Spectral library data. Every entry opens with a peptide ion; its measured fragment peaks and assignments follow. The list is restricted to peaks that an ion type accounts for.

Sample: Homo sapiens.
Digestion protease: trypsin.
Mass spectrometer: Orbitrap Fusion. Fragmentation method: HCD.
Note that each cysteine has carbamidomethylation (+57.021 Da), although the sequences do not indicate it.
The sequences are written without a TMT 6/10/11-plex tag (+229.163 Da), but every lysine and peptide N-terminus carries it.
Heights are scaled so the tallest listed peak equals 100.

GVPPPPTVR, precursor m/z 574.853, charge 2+
Mz:158.0925; I:5; annotation:y1-17
Mz:175.1186; I:37; annotation:y1
Mz:195.1123; I:5; annotation:internal PP
Mz:230.1697; I:39; annotation:whole tag
Mz:259.1979; I:10; annotation:a1
Mz:287.1908; I:66; annotation:b1
Mz:333.6977; I:5; annotation:y6^2+
Mz:358.2648; I:68; annotation:a2
Mz:386.2593; I:100; annotation:b2
Mz:483.3110; I:8; annotation:b3
Mz:552.3083; I:14; annotation:y5-17
Mz:569.3418; I:14; annotation:y5
Mz:666.3912; I:24; annotation:y6
Mz:746.4162; I:21; annotation:y7-17
Mz:763.4450; I:90; annotation:y7
Mz:862.5129; I:4; annotation:y8
Match probability: 0.98

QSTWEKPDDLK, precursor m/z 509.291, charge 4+
Mz:159.0913; I:54; annotation:immonium W
Mz:230.1696; I:100; annotation:whole tag
Mz:328.1127; I:10; annotation:internal PDD
Mz:358.2282; I:19; annotation:b1
Mz:376.2747; I:58; annotation:y1
Mz:408.7326; I:9; annotation:y5^2+
Mz:427.2489; I:8; annotation:b2-18
Mz:445.2558; I:17; annotation:b2
Mz:487.3059; I:19; annotation:internal EK
Mz:489.3597; I:19; annotation:y2
Mz:518.3116; I:8; annotation:a3
Mz:528.2938; I:9; annotation:b3-18
Mz:546.3066; I:31; annotation:b3
Mz:587.3663; I:15; annotation:y6^2+
Mz:604.3864; I:16; annotation:y3
Mz:609.8469; I:16; annotation:b6^2+
Mz:651.8889; I:10; annotation:y7^2+
Mz:719.4113; I:14; annotation:y4
Mz:732.3809; I:10; annotation:b4
Mz:816.4632; I:23; annotation:y5
Mz:861.4265; I:7; annotation:b5
Match probability: 0.99

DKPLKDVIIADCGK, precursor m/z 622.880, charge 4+
Mz:133.0426; I:6; annotation:immonium C(cam)
Mz:230.1699; I:46; annotation:whole tag
Mz:345.1968; I:12; annotation:b1
Mz:351.7311; I:8; annotation:b2^2+
Mz:376.2751; I:21; annotation:y1
Mz:433.2975; I:39; annotation:y2
Mz:462.2962; I:100; annotation:b6^3+
Mz:495.3207; I:44; annotation:b7^3+
Mz:533.0138; I:59; annotation:b8^3+
Mz:570.7081; I:24; annotation:b9^3+
Mz:593.3271; I:41; annotation:y3
Mz:618.3720; I:6; annotation:precursor-18^4+
Mz:632.7291; I:21; annotation:b11^3+
Mz:692.9417; I:32; annotation:b6^2+
Mz:708.3542; I:33; annotation:y4
Mz:742.4758; I:22; annotation:b7^2+
Mz:779.3872; I:41; annotation:y5
Mz:799.0176; I:22; annotation:b8^2+
Mz:892.4736; I:21; annotation:y6
Mz:948.5974; I:7; annotation:b11^2+
Mz:1104.6277; I:6; annotation:y8
Match probability: 0.99

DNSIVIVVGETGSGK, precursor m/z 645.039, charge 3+
Mz:185.1646; I:5; annotation:internal IV-28
Mz:187.0705; I:7; annotation:internal GE
Mz:213.1596; I:5; annotation:internal IV
Mz:230.1698; I:25; annotation:whole tag
Mz:376.2761; I:14; annotation:y1
Mz:433.3002; I:22; annotation:y2
Mz:520.3283; I:21; annotation:y3
Mz:546.2711; I:20; annotation:b3
Mz:577.3488; I:38; annotation:y4
Mz:631.3613; I:8; annotation:a4
Mz:659.3547; I:52; annotation:b4
Mz:678.3986; I:20; annotation:y5
Mz:730.4294; I:5; annotation:a5
Mz:758.4230; I:100; annotation:b5
Mz:807.4312; I:6; annotation:y6
Mz:846.4545; I:6; annotation:y7-18
Mz:864.4620; I:26; annotation:y7
Mz:871.5081; I:54; annotation:b6
Mz:963.5229; I:6; annotation:y8
Mz:970.5768; I:18; annotation:b7
Match probability: 0.99